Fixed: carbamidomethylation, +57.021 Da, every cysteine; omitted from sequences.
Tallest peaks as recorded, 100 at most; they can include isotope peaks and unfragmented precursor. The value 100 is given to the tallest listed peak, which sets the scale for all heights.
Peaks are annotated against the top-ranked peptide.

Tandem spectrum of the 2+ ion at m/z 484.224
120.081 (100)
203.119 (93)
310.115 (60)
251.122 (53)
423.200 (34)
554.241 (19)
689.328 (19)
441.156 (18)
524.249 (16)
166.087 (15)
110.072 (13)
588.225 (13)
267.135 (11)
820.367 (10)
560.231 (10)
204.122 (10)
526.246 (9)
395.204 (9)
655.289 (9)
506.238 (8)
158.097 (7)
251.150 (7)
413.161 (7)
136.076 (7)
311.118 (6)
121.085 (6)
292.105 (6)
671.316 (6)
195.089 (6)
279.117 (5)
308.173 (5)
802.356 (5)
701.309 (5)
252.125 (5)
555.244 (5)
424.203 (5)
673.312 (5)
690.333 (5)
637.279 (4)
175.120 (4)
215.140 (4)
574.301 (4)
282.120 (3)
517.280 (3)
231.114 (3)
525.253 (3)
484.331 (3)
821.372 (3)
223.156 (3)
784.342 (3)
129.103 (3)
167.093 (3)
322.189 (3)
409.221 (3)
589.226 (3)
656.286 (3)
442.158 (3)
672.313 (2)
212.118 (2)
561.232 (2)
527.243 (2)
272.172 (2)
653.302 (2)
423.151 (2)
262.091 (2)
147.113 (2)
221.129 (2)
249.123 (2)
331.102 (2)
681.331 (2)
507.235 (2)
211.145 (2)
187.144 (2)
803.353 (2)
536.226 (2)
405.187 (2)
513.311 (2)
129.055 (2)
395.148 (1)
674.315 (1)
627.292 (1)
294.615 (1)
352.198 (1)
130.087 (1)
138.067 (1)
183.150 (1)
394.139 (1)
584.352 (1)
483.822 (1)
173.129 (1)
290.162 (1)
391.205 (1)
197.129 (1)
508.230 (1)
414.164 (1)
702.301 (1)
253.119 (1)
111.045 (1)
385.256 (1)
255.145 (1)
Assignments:
166.087: y1 +F
267.135: y2 +T
517.280: y4 +HI
574.301: y5 +G
689.328: y6 +D
820.367: y7 +M
279.117: b2 +FM
588.225: b5 +DGH
294.615: b5++
701.309: b6 +I
802.356: b7 +T
249.123: y2-H2O
671.316: y6-H2O
784.342: b7-H2O
251.122: a2
560.231: a5
673.312: a6
308.173: internal GHI
310.115: internal DGH
352.198: internal HIT
409.221: internal GHIT
423.200: internal DGHI
441.156: internal MDGH
110.072: imm. H
120.081: imm. F
121.085: imm. F iso1
167.093: y1 iso1
252.125: a2 iso1
311.118: internal DGH iso1
424.203: internal DGHI iso1
442.158: internal MDGH iso1
561.232: a5 iso1
589.226: b5 iso1
674.315: a6 iso1
690.333: y6 iso1
803.353: b7 iso1
821.372: y7 iso1
What it could be:
1) FMDGHITF | 99%
PTMs: none
Elemental formula: C45H62N10O12S
Theoretical neutral mass: 966.4269 Da
Explained intensity: 59%
Cleavages seen: 7 of 7
Taxon: Homo sapiens
Observed mass: 966.433 Da

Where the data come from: In terms of species, the sample is from Homo sapiens. Fragmentation by HCD.